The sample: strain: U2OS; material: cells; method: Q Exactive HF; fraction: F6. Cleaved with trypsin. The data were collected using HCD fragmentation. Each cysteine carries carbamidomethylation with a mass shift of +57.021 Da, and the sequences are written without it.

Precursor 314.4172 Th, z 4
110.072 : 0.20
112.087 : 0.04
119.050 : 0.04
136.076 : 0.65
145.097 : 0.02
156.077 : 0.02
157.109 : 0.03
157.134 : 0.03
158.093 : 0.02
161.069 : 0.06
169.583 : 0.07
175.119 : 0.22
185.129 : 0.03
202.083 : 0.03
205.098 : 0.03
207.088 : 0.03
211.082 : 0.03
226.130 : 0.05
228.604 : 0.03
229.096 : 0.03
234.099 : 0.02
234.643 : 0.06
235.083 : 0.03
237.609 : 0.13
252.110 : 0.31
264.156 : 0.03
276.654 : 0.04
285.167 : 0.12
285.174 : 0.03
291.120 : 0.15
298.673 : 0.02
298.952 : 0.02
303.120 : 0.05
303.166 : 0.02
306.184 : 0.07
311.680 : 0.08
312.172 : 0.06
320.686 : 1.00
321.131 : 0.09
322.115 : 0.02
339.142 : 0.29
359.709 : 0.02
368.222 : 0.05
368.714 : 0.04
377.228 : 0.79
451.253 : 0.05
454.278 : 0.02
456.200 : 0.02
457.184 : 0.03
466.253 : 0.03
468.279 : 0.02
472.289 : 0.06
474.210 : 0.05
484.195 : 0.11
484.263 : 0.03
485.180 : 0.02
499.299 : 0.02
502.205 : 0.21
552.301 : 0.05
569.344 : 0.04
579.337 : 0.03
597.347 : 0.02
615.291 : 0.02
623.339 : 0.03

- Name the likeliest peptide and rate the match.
    HNSYLATHRR - 0.99

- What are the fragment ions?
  {"imm H": 110.072, "imm R-NH3": 112.087, "imm Y": 136.076, "y_1-H2O+": 157.109, "int. LA-CO": 157.134, "y_1-NH3+": 158.093, "b_3-H2O++": 161.069, "y_1+": 175.119, "int. LA": 185.129, "int. NS": 202.083, "y_3-NH3++": 226.130, "b_2-H2O+": 234.099, "y_3++": 234.643, "b_2-NH3+": 235.083, "b_2+": 252.110, "y_4-NH3++": 276.654, "y_4++": 285.167, "y_5-H2O++": 311.680, "y_5-NH3++": 312.172, "y_5++": 320.686, "b_3-H2O+": 321.131, "b_3-NH3+": 322.115, "b_3+": 339.142, "y_6-H2O++": 368.222, "y_6-NH3++": 368.714, "y_6++": 377.228, "y_3-NH3+": 451.253, "int. ATHR": 466.253, "y_3+": 468.279, "a_4+": 474.210, "b_4-H2O+": 484.195, "b_4-NH3+": 485.180, "b_4+": 502.205, "y_4-NH3+": 552.301, "b_5+": 615.291, "y_5-NH3+": 623.339}